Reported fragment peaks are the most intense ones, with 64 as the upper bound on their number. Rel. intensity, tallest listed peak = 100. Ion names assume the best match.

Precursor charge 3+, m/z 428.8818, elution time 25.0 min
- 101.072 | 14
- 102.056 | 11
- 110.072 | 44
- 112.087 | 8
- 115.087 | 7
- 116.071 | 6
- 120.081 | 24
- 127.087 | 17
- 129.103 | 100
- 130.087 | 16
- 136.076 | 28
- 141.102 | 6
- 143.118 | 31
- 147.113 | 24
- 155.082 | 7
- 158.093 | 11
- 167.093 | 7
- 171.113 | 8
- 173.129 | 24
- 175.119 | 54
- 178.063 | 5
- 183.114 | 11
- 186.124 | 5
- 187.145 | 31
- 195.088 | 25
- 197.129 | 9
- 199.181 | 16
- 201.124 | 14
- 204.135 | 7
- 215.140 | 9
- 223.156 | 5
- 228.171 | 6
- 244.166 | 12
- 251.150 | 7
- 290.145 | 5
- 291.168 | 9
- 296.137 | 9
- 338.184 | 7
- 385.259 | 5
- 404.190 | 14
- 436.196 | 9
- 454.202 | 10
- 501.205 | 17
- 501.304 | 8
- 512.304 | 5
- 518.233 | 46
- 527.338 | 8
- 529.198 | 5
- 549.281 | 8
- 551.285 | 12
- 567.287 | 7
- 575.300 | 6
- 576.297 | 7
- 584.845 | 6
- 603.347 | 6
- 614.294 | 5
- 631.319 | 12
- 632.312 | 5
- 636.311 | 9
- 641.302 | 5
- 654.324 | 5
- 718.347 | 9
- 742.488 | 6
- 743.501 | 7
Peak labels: 175.119 y1+, 290.145 y2+, 404.190 y3+, 518.233 y4+, 631.319 y5+, 718.347 y6+, 195.088 b2+, 296.137 b3+, 454.202 b5+, 567.287 b6+, 654.324 b7+, 158.093 y1-NH3+, 501.205 y4-NH3+, 614.294 y5-NH3+, 436.196 b5-H2O+, 549.281 b6-H2O+, 636.311 b7-H2O+, 167.093 a2+, 110.072 imm(H), 112.087 imm(R-NH3)
Candidates:
* GHTTGLSLNNDR (confidence 99%)
Elemental formula: C51H85N19O20 | Monoisotopic mass: 1283.6218 Da | Matched intensity: 36% | Protein match: Microsomal triglyceride transfer protein large subunit (MTTP, P55157)

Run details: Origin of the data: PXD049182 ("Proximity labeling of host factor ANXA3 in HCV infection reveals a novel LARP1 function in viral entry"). Sample details: organism: Homo sapiens; hepatitis C virus; strain: Huh7.5; material: cell lysate streptavidin pull-down; extract: biotinylated proteins, streptavidin enrichment, in-gel trypsin digest. Enzymatic digestion was performed using trypsin. The mass spectrometer used was Q Exactive, with HCD as the fragmentation method.